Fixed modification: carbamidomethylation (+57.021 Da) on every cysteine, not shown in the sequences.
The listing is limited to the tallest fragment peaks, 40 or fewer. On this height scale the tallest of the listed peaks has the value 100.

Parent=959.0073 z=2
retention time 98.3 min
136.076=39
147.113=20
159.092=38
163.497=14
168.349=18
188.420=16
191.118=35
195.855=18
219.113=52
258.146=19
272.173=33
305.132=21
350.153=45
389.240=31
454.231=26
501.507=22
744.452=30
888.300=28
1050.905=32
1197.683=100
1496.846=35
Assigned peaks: 147.113: y1, 389.240: y3, 744.452: y6, 1197.683: y10, 1496.846: y13, 219.113: b2, 350.153: b3, 258.146: y2-H2O, 191.118: a2, 454.231: int. LPNE
Possible identities:
- AFMAADLPNELIELLEK - good
Theoretical neutral mass: 1915.9965 Da; Mass error: +1.8 ppm; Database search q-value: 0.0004; Precursor neutral mass: 1916.000 Da; Order not shown by the fragments: A1-F2, A5-L7, P8-L11, I12-L14, L15-E16

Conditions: Protease: trypsin. Fragmentation was carried out by HCD.